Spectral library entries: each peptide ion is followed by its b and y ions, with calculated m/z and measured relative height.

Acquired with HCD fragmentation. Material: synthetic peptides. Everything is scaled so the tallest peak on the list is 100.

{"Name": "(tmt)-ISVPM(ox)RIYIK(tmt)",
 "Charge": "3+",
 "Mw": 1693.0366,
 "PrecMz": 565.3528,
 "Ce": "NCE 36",
 "mz_values": [326.715, 343.254, 376.276, 430.286, 461.308, 465.276, 489.360, 521.818, 529.355, 583.352, 603.349, 626.407, 632.886, 652.423, 659.891, 676.402, 765.507, 773.443],
 "intensity_values": [2, 30, 70, 28, 13, 13, 47, 2, 100, 4, 2, 2, 2, 68, 4, 13, 43, 2],
 "assignment": ["y3^2", "b1", "y1", "b2", "y5^2", "b6^2", "y2", "b7^2", "b3", "y7^2", "b8^2", "b4", "y8^2", "y3", "b9^2", "y9^2", "y4", "b5"]}

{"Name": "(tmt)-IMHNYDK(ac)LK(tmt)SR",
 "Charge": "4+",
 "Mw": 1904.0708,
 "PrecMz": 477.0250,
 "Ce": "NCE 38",
 "mz_values": [175.119, 262.151, 306.180, 310.208, 343.254, 363.202, 366.750, 444.734, 451.803, 474.295, 477.935, 502.247, 509.316, 548.650, 577.660, 587.300, 590.848, 611.354, 647.869, 716.399, 725.397, 781.919, 1003.487],
 "intensity_values": [10, 4, 22, 3, 57, 24, 8, 2, 44, 100, 5, 4, 30, 2, 3, 2, 39, 14, 47, 4, 3, 2, 2],
 "assignment": ["y1", "y2", "b3^2", "y3^2", "b1", "b4^2", "y4^2", "b5^2", "y5^2", "b2", "y9^3", "b6^2", "y6^2", "b9^3", "b10^3", "b7^2", "y7^2", "b3", "y8^2", "y9^2", "b4", "y10^2", "b6"]}

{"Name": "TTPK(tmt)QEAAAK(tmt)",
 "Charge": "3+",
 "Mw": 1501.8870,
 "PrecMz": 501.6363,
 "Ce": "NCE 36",
 "mz_values": [203.103, 259.679, 376.276, 393.240, 447.313, 518.350, 589.387, 602.377, 650.903, 657.413, 701.427, 718.430, 846.488],
 "intensity_values": [23, 1, 47, 3, 71, 84, 90, 21, 100, 4, 4, 28, 9],
 "assignment": ["b2", "y3^2", "y1", "b5^2", "y2", "y3", "y4", "y7^2", "y8^2", "b4", "y9^2", "y5", "y6"]}

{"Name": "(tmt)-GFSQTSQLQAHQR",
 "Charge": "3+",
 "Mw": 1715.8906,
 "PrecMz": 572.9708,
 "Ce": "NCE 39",
 "mz_values": [175.119, 220.622, 287.192, 303.178, 376.712, 434.260, 440.236, 511.274, 521.292, 639.332, 649.351, 750.398, 752.416, 837.430, 880.475, 965.489, 967.507, 1068.554],
 "intensity_values": [48, 10, 8, 32, 7, 59, 42, 79, 57, 100, 97, 36, 69, 28, 32, 29, 28, 10],
 "assignment": ["y1", "y3^2", "b1", "y2", "y6^2", "b2", "y3", "y4", "b3", "y5", "b4", "b5", "y6", "b6", "y7", "b7", "y8", "y9"]}

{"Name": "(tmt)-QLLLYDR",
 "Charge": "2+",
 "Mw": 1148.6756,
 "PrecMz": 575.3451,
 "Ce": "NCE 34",
 "mz_values": [175.119, 290.146, 358.229, 453.209, 471.313, 584.397, 679.377, 697.481, 792.461, 860.544, 975.571],
 "intensity_values": [100, 4, 26, 4, 21, 34, 6, 24, 10, 5, 21],
 "assignment": ["y1", "y2", "b1", "y3", "b2", "b3", "y5", "b4", "y6", "b5", "b6"]}

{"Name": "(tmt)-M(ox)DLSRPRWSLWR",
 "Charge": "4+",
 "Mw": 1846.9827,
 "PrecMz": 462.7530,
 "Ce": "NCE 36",
 "mz_values": [175.119, 361.198, 377.206, 386.221, 415.232, 452.251, 452.926, 474.282, 491.269, 492.233, 500.777, 561.314, 605.317, 622.344, 736.399, 747.394],
 "intensity_values": [38, 30, 1, 3, 3, 1, 100, 17, 17, 17, 51, 25, 7, 4, 4, 13],
 "assignment": ["y1", "y2", "b1", "y8^3", "y9^3", "y6^2", "y10^3", "y3", "y11^3", "b2", "y7^2", "y4", "b3", "y9^2", "y11^2", "y5"]}

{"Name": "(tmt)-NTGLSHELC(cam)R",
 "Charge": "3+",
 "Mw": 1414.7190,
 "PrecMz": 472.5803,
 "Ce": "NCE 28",
 "mz_values": [175.119, 335.150, 344.213, 357.671, 401.187, 420.232, 445.261, 448.234, 457.729, 484.754, 486.240, 502.282, 536.764, 541.296, 577.276, 615.366, 621.311, 702.398, 714.335, 801.367, 839.457, 914.451, 971.473],
 "intensity_values": [9, 10, 5, 96, 52, 32, 9, 64, 5, 53, 2, 65, 3, 9, 100, 60, 5, 69, 32, 22, 1, 1, 1],
 "assignment": ["y1", "y2", "b1", "y5^2", "y6^2", "b6^2", "b2", "y3", "y7^2", "b7^2", "y8^2", "b3", "y9^2", "b8^2", "y4", "b4", "b9^2", "b5", "y5", "y6", "b6", "y7", "y8"]}

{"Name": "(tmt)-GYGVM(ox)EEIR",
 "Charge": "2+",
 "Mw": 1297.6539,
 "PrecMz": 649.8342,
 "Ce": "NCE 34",
 "mz_values": [175.119, 287.192, 288.203, 417.246, 450.255, 507.276, 546.288, 606.345, 753.380, 849.413, 882.423, 1011.465, 1012.477, 1124.550],
 "intensity_values": [43, 13, 100, 14, 9, 12, 4, 34, 6, 2, 6, 13, 10, 5],
 "assignment": ["y1", "b1", "y2", "y3", "b2", "b3", "y4", "b4", "b5", "y7", "b6", "b7", "y8", "b8"]}

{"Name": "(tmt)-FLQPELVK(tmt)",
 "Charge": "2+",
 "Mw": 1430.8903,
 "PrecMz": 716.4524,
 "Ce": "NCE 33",
 "mz_values": [376.276, 377.239, 407.765, 475.344, 490.323, 588.428, 618.381, 814.524, 844.477, 942.582, 957.561, 1055.666, 1056.629],
 "intensity_values": [27, 30, 2, 12, 38, 13, 87, 100, 7, 17, 8, 18, 16],
 "assignment": ["y1", "b1", "y5^2", "y2", "b2", "y3", "b3", "y5", "b5", "y6", "b6", "y7", "b7"]}

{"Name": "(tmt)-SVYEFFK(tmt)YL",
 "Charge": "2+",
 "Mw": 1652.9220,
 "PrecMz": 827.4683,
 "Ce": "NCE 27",
 "mz_values": [317.202, 416.271, 579.334, 652.423, 680.389, 708.377, 761.921, 799.492, 855.445, 946.560, 1075.603, 1238.666],
 "intensity_values": [24, 37, 19, 12, 95, 35, 100, 29, 21, 32, 15, 31],
 "assignment": ["b1", "b2", "b3", "y3", "b7^2", "b4", "b8^2", "y4", "b5", "y5", "y6", "y7"]}

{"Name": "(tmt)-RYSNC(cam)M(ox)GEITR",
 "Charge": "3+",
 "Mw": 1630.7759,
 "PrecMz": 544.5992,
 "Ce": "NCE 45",
 "mz_values": [175.119, 193.639, 275.171, 276.167, 318.687, 375.708, 386.271, 389.251, 455.724, 518.293, 529.241, 549.335, 557.752, 575.315, 622.273, 636.367, 750.410, 910.440, 996.424],
 "intensity_values": [100, 17, 6, 26, 8, 21, 7, 46, 20, 15, 3, 3, 3, 76, 3, 9, 13, 3, 3],
 "assignment": ["y1", "b1^2", "b2^2", "y2", "b3^2", "b4^2", "b1", "y3", "b5^2", "y4", "b6^2", "b2", "b7^2", "y5", "b8^2", "b3", "b4", "b5", "y8"]}

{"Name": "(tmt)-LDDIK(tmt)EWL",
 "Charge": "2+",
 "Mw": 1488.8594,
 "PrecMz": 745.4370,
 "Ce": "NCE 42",
 "mz_values": [132.102, 343.254, 458.281, 459.287, 522.329, 573.308, 574.313, 586.850, 679.890, 686.392, 804.482, 917.566, 1032.593, 1147.620],
 "intensity_values": [1, 18, 33, 5, 12, 100, 15, 22, 7, 19, 18, 13, 6, 5],
 "assignment": ["y1", "b1", "b2", "y5^2", "b5^2", "b3", "y7^2", "b6^2", "b7^2", "b4", "y4", "y5", "y6", "y7"]}

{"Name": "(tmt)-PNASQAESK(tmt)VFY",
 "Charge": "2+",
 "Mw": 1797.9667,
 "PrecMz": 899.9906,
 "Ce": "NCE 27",
 "mz_values": [512.303, 599.335, 686.385, 727.394, 735.919, 798.431, 809.454, 872.508, 927.473, 1001.551, 1072.588, 1200.646, 1287.678, 1358.715],
 "intensity_values": [12, 6, 56, 12, 94, 6, 100, 25, 25, 12, 19, 6, 25, 6],
 "assignment": ["b3", "b4", "b9^2", "b5", "b10^2", "b6", "b11^2", "y5", "b7", "y6", "y7", "y8", "y9", "y10"]}

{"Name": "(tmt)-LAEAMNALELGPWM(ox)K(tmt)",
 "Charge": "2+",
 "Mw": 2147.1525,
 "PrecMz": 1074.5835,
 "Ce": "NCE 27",
 "mz_values": [343.254, 376.276, 414.291, 523.311, 543.334, 614.371, 745.412, 806.443, 859.455, 863.465, 903.460, 930.492, 976.549, 1043.576, 1105.591, 1172.618, 1218.675, 1285.702, 1289.713, 1342.724, 1403.755, 1534.796, 1605.833, 1734.876],
 "intensity_values": [35, 35, 24, 16, 46, 33, 36, 44, 25, 100, 3, 40, 44, 81, 26, 45, 15, 50, 10, 21, 11, 7, 5, 3],
 "assignment": ["b1", "y1", "b2", "y2", "b3", "b4", "b5", "y4", "b6", "y5", "y14^2", "b7", "y6", "b8", "y7", "b9", "y8", "b10", "y9", "b11", "y10", "y11", "y12", "y13"]}